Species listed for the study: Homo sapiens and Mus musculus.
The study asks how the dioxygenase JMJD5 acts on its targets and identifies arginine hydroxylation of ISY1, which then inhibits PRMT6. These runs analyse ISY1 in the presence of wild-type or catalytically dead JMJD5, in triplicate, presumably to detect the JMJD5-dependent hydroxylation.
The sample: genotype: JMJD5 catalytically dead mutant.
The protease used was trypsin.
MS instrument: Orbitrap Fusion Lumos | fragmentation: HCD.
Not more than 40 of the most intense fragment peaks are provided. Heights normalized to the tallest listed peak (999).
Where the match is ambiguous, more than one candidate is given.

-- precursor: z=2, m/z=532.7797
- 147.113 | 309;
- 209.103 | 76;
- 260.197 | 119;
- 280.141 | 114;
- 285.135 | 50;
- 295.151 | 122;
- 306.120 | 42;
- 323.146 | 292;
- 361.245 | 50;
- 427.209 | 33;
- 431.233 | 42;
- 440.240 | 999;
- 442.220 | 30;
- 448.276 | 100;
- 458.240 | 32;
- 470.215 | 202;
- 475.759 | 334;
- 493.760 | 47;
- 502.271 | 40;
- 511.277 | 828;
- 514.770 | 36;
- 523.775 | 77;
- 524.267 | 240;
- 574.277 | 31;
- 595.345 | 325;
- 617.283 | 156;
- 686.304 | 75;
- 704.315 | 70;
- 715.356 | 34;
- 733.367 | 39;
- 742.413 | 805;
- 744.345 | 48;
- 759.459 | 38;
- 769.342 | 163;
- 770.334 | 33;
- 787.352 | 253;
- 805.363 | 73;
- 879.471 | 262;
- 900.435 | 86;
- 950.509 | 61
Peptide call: (carb)-AAHFFSTLK - fairly confident
Mods: carbamylation on the N-terminus
Calculated mass: 1063.5451 Da
Error: -0.2 ppm
Backbone bonds with an ion: 8 of 8
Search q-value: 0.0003
Protein match: Acylglycerol kinase, mitochondrial (AGK, Q53H12)
Location: 234-242
Observed mass: 1063.545 Da
Annotated peaks:
m/z 147.113: y1
m/z 209.103: int AH
m/z 260.197: y2
m/z 285.135: int HF
m/z 295.151: a3
m/z 323.146: b3
m/z 361.245: y3
m/z 431.233: y7-H2O²⁺
m/z 440.240: y7²⁺
m/z 442.220: a4
m/z 448.276: y4
m/z 470.215: b4
m/z 475.759: y8²⁺
m/z 523.775: precursor-H2O²⁺
m/z 524.267: precursor-NH3²⁺
m/z 595.345: y5
m/z 617.283: b5
m/z 686.304: b6-H2O
m/z 704.315: b6
m/z 742.413: y6
m/z 787.352: b7-H2O
m/z 805.363: b7
m/z 879.471: y7
m/z 900.435: b8-H2O
m/z 950.509: y8